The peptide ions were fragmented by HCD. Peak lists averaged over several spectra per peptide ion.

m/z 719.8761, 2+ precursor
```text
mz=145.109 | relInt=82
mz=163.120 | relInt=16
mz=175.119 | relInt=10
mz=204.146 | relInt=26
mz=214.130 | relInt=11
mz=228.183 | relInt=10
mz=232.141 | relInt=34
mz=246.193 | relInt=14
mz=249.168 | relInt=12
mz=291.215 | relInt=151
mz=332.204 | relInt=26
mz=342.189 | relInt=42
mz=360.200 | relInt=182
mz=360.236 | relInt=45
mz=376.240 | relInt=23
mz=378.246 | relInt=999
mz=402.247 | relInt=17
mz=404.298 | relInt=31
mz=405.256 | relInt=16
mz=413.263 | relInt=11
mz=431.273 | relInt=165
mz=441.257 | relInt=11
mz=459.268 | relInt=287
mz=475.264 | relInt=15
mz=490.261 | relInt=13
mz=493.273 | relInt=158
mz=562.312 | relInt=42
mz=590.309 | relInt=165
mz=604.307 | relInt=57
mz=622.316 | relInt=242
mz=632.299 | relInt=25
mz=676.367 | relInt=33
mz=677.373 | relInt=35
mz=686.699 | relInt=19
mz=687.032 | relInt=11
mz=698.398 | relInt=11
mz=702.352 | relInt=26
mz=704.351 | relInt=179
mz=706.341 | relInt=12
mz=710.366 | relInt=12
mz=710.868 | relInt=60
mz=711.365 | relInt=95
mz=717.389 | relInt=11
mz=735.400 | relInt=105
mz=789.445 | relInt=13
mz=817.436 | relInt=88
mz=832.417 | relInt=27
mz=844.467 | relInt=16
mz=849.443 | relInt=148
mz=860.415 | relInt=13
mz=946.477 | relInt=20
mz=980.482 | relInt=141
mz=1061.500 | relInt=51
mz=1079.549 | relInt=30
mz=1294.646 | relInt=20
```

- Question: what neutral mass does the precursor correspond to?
  Neutral mass: 1437.738 Da; formula: (m/z − 1.00728) × 2.

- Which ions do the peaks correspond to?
  y1: 291.215
y2: 378.246
y3: 493.273
y4: 622.316
y5: 735.400
y6: 849.443
y7: 980.482
y8: 1079.549
y9^2: 604.307
b1: 232.141
b2: 360.200
b3: 459.268
b4: 590.309
b5: 704.351
b6: 817.436
b7: 946.477
b8: 1061.500
y2-H2O: 360.236
y3-H2O: 475.264
y5-H2O: 717.389
y6-NH3: 832.417
b2-H2O: 342.189
b3-H2O: 441.257
a1: 204.146
a2: 332.204
a3: 431.273
a4: 562.312
a6: 789.445
p-H2O^2: 710.868
p-NH3^2: 711.365
cleaved tag: 145.109

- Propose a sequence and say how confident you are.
  [iTRAQ4plex]-SQVMNIEDSK[iTRAQ4plex] (0.99)

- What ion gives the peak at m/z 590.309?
  m/z 590.309 = b4; the first 4 residues (SQVM), charge 1+.

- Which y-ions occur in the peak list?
  y1, y2, y3, y4, y5, y6, y7, y8 and y9.

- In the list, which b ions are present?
  b1, b2, b3, b4, b5, b6, b7 and b8.